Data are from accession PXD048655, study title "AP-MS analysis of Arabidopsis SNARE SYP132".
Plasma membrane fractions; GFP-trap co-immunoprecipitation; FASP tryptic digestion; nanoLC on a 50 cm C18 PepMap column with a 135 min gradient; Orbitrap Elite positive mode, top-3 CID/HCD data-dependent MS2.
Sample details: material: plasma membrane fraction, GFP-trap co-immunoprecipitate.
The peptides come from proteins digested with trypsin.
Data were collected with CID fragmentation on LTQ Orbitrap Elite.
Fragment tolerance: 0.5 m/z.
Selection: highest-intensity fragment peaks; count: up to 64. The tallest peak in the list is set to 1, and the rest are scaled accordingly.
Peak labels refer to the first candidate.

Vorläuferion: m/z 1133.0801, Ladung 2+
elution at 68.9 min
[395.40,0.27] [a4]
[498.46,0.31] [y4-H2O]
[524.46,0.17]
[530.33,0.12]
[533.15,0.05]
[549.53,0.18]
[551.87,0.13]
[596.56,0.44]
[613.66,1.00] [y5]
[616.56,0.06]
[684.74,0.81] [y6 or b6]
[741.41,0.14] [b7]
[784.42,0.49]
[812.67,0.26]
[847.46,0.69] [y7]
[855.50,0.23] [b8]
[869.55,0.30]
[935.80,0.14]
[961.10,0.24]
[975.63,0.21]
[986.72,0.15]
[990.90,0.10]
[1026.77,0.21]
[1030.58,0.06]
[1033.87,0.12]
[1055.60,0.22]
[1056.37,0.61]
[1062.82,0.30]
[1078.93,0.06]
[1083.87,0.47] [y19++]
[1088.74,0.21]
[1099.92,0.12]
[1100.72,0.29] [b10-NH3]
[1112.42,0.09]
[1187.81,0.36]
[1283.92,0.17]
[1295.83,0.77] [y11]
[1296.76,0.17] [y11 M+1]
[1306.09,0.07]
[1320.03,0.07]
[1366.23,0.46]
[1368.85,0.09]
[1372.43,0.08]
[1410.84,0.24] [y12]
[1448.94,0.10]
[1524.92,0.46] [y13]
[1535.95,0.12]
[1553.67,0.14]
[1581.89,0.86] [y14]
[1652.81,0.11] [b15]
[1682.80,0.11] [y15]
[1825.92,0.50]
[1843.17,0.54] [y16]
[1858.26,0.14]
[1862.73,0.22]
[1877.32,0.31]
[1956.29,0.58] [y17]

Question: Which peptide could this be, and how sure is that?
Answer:
1. VPIIC(cam)TGNDFSTLYAPLIRD, near certain

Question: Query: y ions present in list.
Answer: y5, y7, y11, y12, y13, y14, y15, y16, y17 and y19.

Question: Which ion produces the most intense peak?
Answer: m/z 613.66 corresponds to y5, i.e. the last 5 residues (PLIRD), charge 1+.